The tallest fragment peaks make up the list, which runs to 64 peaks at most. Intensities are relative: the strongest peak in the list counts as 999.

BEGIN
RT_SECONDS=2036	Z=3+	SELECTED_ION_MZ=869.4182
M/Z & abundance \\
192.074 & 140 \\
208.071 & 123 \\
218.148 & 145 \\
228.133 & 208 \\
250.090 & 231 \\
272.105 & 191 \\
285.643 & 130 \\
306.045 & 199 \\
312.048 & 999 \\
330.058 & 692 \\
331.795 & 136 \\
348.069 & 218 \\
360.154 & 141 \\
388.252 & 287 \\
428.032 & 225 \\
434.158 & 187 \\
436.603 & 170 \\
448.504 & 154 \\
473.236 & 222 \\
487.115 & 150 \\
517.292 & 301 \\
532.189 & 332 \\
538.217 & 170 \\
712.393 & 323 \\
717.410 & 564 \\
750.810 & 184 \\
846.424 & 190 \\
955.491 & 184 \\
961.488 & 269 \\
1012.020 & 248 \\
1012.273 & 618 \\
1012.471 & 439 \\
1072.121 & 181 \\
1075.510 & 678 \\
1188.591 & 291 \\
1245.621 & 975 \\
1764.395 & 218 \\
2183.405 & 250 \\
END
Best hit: ASMPGMMDTVLNLGLNDETVEGLAK
Confidence: probable, 90%
Modifications: none
Molecular formula: C109H184N28O39S3
Theoretical neutral mass: 2605.2438 Da
Precursor mass error: -4.2 ppm
Cleavages seen: 8 of 24
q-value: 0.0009
Source protein: Pyruvate, phosphate dikinase (CCNA_01538, A0A0H3C7L8)
Protein's organism: Caulobacter vibrioides
Measured neutral mass: 2605.233 Da
Ions assigned: 1245.621 y12, 1075.510 y10, 717.410 y7, 532.189 int PGMMD, 517.292 y5, 1188.591 y11, 388.252 y4, 961.488 y9, 272.105 b3-H2O, 218.148 y2

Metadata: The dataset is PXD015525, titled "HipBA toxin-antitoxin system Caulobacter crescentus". Origin (species): Caulobacter vibrioides NA1000. The sample: strain: NA1000; material: cells; genotype: wild type; time: exponential phase; medium: PYE; extract: SCX fraction, IMAC phosphopeptide enrichment. The proteins were cleaved with trypsin. Tandem mass spectra were obtained on Q Exactive by means of HCD fragmentation.